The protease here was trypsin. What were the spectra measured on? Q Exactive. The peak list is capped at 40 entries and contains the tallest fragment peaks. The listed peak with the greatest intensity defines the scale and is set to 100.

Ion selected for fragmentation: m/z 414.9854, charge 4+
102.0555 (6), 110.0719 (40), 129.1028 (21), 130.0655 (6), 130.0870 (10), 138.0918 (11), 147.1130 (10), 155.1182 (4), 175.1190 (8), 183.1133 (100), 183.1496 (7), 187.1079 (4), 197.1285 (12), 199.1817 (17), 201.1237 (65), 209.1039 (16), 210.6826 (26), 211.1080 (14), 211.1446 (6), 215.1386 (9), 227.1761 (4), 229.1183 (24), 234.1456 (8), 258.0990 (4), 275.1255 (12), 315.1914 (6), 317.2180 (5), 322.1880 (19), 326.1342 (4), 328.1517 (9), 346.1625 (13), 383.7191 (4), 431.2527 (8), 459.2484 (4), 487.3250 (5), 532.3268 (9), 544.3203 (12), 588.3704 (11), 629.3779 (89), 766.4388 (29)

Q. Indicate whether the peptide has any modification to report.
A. None.

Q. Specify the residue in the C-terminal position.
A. Arginine (R)

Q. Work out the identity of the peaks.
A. 175.1190 is y(1) +R, 322.1880 is y(2) +F, 532.3268 is y(4) +PI, 629.3779 is y(5) +P, 315.1914 is y(5)++, 766.4388 is y(6) +H, 383.7191 is y(6)++, 544.3203 is y(9)++ +IAH, 229.1183 is b(2) +EV, 211.1080 is b(2)-H2O, 326.1342 is b(3)-H2O, 102.0555 is a(1), 201.1237 is a(2), 183.1496 is internal-PI-CO, 199.1817 is internal-LI-CO, 209.1039 is internal-AH, 211.1446 is internal-PI, 227.1761 is internal-LI, 275.1255 is internal-HH, 346.1625 is internal-AHH, 459.2484 is internal-IAHH, 110.0719 is imm H

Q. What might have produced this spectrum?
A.
1. EVDLIIAHHPPIFR (very high)

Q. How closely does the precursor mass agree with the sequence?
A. The m/z should be 414.9860 in theory, so the error is -1.4 ppm.

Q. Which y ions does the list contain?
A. y1, y2, y4, y5, y6 and y9.

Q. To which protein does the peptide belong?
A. GTP cyclohydrolase 1 type 2 homolog (yqfO, P54472), residues 61 to 74.

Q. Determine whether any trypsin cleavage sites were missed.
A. There are none.